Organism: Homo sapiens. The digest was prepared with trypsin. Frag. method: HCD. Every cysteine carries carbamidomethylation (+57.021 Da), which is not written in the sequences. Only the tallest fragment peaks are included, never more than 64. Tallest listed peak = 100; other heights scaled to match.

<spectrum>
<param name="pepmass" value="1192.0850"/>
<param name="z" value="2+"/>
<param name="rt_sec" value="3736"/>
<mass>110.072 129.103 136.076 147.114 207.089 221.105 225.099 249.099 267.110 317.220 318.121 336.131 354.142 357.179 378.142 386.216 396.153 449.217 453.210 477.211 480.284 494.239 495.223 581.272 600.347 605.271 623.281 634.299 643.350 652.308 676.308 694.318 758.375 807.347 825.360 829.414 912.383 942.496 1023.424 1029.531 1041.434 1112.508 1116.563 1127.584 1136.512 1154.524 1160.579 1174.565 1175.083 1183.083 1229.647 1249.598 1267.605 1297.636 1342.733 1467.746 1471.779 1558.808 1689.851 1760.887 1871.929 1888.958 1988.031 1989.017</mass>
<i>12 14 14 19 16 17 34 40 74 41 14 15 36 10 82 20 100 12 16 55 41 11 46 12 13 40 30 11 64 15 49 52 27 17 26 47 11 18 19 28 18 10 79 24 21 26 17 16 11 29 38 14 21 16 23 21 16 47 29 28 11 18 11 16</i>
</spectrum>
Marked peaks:
y1+	147.114
y3+	317.220
y4+	480.284
y5+	643.350
y6+	758.375
y7+	829.414
y8+	942.496
y9+	1029.531
y10+	1116.563
y11+	1229.647
y12+	1342.733
y13+	1471.779
y14+	1558.808
y15+	1689.851
y16+	1760.887
y17+	1888.958
y18+	1988.031
b2+	267.110
b3+	396.153
b4+	495.223
b5+	623.281
b6+	694.318
b7+	825.360
b9+	1041.434
b10+	1154.524
b11+	1267.605
y1-H2O+	129.103
y17-NH3+	1871.929
b2-H2O+	249.099
b3-H2O+	378.142
b4-H2O+	477.211
b5-H2O+	605.271
b6-H2O+	676.308
b7-H2O+	807.347
b9-H2O+	1023.424
b10-H2O+	1136.512
b11-H2O+	1249.598
precursor-H2O++	1183.083
int EVQ	357.179
int HEVQ	494.239
imm H	110.072
imm Y	136.076
Possible sequences:
- (ac)-SHEVQAMSELISSIADYYGIK: 99%
Modifications: acetylation on the N-terminus | Precursor mass error: +5.9 ppm | Intensity explained: 79% | Bond coverage: 18 of 20 | Species: Homo sapiens | Precursor neutral mass: 2382.155 Da | Order taken from the database: S1-H2, G19-I20